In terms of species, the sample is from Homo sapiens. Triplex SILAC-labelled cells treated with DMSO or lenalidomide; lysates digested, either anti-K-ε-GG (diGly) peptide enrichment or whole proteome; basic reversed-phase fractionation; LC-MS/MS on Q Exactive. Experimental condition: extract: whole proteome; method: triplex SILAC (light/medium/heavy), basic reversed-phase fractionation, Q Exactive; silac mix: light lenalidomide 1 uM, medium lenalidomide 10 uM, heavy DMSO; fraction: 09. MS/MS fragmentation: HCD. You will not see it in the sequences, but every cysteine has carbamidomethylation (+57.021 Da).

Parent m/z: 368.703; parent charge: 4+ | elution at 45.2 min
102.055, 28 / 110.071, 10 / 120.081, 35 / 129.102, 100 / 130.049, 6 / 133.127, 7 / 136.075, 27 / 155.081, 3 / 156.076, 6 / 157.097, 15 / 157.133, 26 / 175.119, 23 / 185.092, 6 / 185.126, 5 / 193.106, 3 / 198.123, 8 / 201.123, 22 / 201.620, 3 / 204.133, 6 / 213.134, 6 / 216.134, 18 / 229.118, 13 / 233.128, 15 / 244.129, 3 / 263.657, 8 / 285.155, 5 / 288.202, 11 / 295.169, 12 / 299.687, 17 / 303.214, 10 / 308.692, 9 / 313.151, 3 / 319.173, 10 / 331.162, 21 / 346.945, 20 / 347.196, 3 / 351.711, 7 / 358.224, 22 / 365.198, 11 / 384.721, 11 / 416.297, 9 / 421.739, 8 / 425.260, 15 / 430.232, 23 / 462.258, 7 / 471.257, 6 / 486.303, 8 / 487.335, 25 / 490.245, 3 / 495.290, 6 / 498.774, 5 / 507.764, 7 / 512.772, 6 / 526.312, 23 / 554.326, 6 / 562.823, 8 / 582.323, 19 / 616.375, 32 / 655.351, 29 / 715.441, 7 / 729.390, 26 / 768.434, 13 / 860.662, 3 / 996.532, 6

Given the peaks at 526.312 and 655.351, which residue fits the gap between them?
Observed 129.039, residue mass 129.043, matched to glutamate (E).

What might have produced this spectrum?
SPYKDILETHLR
Certainty: 0.99

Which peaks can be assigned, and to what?
102.055 [Imm-E]; 110.071 [Imm-H]; 136.075 [Imm-Y]; 157.097 [a_2]; 175.119 [y_1]; 185.092 [b_2]; 213.134 [y_3^2+]; 263.657 [y_4^2+]; 288.202 [y_2]; 319.173 [y_5-H2O^2+]; 346.945 [y_11^4+]; 347.196 [y_11^4+ M+1]; 384.721 [y_6^2+]; 425.260 [y_3]; 462.258 [y_11^3+]; 498.774 [y_8^2+]; 526.312 [y_4]; 562.823 [y_9^2+]; 655.351 [y_5]; 768.434 [y_6]